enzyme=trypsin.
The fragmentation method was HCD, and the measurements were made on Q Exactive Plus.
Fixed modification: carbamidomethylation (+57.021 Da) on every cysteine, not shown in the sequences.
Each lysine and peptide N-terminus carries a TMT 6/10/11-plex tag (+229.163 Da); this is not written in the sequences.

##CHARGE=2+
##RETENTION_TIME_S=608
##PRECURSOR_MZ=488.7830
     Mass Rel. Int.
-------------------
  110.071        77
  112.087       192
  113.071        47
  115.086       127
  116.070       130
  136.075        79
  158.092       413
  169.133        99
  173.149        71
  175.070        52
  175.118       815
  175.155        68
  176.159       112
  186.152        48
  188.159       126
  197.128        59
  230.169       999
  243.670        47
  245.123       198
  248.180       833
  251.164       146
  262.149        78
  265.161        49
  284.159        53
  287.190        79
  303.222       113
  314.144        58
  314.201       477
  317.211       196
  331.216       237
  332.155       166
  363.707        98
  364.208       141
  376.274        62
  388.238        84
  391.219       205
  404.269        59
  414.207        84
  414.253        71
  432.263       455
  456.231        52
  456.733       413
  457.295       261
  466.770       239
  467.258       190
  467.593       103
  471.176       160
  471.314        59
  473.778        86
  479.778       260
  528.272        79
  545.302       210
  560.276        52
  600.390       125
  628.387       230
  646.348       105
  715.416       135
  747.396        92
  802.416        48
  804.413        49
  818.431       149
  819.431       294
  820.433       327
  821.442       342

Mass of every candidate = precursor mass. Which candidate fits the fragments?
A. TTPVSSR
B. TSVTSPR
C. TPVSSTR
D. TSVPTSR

A fits best.

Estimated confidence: 95%
Assigned peaks: {"Imm-R-NH3": 112.09, "y1-NH3": 158.09, "y1": 175.12, "whole tag": 230.17, "y2-NH3": 245.12, "y2": 262.15, "internal-PVS": 284.16, "a1": 303.22, "b1": 331.22, "y3-NH3": 332.16, "a2": 404.27, "b2-H2O": 414.25, "b2": 432.26, "p-H2O++": 479.78, "y5-NH3": 528.27, "y5": 545.30, "a4": 600.39, "b4": 628.39, "y6": 646.35, "b5": 715.42}